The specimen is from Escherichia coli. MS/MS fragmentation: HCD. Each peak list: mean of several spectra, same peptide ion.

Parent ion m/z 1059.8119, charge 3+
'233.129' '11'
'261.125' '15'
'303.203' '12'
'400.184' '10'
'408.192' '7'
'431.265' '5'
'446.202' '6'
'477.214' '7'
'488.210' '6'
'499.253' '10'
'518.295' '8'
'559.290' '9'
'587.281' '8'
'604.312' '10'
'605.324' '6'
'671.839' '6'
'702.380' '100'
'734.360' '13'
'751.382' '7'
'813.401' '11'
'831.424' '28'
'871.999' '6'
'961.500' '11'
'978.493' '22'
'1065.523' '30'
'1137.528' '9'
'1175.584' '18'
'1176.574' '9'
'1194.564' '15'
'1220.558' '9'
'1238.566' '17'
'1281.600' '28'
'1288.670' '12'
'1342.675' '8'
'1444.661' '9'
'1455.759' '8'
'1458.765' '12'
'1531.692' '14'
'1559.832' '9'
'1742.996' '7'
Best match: GGVN(deam)YLFDN(deam)GVTPYFSYSESFEPSSQVGK
Reliability: very likely, 90%
Modifications: deamidation on N4 and deamidation on N9; Chemical formula: C145H201N31O50; Matched intensity: 64%; Organism: Escherichia coli
Fragment assignments:
702.380  y7
1065.523  y10
831.424  y8
1281.600  y12
978.493  y9
1194.564  y11
261.125  PY internal
1531.692  y14
734.360  b7-H2O
303.203  y3
233.129  PY-CO internal
400.184  PSSQ internal
499.253  PSSQV internal
1444.661  y13
587.281  b6-H2O
518.295  y5
408.192  PYF internal
605.324  y6
431.265  y4